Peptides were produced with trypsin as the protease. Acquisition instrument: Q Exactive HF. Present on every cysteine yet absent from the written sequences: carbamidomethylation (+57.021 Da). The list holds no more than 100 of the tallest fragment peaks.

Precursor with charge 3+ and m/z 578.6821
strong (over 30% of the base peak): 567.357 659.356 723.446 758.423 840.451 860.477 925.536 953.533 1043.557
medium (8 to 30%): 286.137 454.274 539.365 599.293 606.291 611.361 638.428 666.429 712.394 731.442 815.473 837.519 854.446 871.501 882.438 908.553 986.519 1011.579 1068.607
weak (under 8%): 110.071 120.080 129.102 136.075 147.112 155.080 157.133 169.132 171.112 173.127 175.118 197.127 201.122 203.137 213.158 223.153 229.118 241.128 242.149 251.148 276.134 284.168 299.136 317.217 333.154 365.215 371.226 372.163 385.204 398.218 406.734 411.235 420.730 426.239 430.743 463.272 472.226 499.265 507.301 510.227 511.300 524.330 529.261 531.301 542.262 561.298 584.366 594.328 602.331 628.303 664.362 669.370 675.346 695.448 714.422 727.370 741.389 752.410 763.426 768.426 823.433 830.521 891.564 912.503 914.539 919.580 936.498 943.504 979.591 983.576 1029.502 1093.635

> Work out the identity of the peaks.
147.11 = y1 | 317.22 = y3 | 714.42 = y6 | 815.47 = y7 | 914.54 = y8 | 1068.61 = y10 | 454.27 = b4 | 567.36 = b5 | 666.43 = b6 | 723.45 = b7 | 129.10 = y1-H2O | 241.13 = b2-NH3 | 539.37 = a5 | 638.43 = a6 | 695.45 = a7 | 398.22 = internal FLH | 499.27 = internal TFLH | 511.30 = internal FLHI | 110.07 = immonium H | 120.08 = immonium F

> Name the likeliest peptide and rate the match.
#1 TRPVLVGPVTFLHIGK (prob. 99%)
Probable co-eluting peptide: IGDIVGAGWIR (2+), giving 171.11 = b2 | 175.12 = y1 | 286.14 = b3 | 531.30 = y4 | 659.36 = y6 | 758.42 = y7 | 1043.56 = y10